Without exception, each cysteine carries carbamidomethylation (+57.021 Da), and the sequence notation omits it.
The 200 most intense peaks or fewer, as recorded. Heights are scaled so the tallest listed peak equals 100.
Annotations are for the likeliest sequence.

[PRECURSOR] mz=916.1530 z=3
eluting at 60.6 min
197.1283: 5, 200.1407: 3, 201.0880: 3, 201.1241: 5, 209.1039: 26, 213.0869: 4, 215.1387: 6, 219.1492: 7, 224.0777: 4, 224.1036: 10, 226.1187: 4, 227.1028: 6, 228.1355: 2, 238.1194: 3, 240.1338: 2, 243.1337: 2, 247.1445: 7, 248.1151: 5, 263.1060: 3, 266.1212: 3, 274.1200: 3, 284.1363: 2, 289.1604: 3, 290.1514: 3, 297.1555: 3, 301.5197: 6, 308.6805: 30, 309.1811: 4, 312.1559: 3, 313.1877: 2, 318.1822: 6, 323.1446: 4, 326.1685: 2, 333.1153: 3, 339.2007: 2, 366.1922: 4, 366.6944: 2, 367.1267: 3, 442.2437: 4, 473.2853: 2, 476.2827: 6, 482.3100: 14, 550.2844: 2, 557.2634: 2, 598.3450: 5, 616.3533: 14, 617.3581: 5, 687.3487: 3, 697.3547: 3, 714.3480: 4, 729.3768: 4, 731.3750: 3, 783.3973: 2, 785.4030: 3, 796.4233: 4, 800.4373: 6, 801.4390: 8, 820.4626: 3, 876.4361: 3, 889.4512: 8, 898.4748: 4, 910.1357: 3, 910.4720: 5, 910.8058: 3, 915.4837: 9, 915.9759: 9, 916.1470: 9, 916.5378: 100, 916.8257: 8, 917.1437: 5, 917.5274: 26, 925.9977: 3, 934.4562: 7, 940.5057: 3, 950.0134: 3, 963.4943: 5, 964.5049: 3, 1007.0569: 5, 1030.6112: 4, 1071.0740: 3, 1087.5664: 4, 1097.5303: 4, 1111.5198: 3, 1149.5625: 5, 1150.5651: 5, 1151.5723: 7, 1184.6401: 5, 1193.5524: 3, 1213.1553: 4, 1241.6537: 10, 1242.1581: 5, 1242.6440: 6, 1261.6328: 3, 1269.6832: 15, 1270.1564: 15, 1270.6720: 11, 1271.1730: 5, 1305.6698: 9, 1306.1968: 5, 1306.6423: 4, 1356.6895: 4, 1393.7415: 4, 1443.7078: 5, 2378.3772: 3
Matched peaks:
y2	290.1514
y5	616.3533
y5++	308.6805
y6	731.3750
y6++	366.1922
y17++	950.0134
y19++	1071.0740
y23++	1269.6832
b2	209.1039
b3	266.1212
b4	323.1446
y5-H2O	598.3450
y6-NH3	714.3480
y8-NH3	940.5057
b3-H2O	248.1151
precursor-H2O+++	910.1357
precursor+++	916.1470
y5++ isotope	309.1811
y6++ isotope	366.6944
y5 isotope	617.3581
precursor-H2O+++ isotope	910.4720
precursor-H2O+++ 2nd isotope	910.8058
Proposed peptide: HAGGPWELGLAETQQTLLLN(deam)GLRDR
How sure: 0.90
Elemental formula: C120H192N36O38
Precursor mass error: +6.3 ppm
Matched intensity: 23%
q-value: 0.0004
Protein's organism: Streptomyces peucetius
Precursor neutral mass: 2745.437 Da
Residues the ladder does not order: H1-A2, P5-W6, E7-L8, G9-L19, G21-R23, D24-R25

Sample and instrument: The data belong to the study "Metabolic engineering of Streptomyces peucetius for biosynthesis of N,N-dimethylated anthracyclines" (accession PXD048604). The sample was obtained from Streptomyces peucetius subsp. caesius. The digestion used trypsin. Mass spectrometer Q Exactive HF, fragmentation HCD.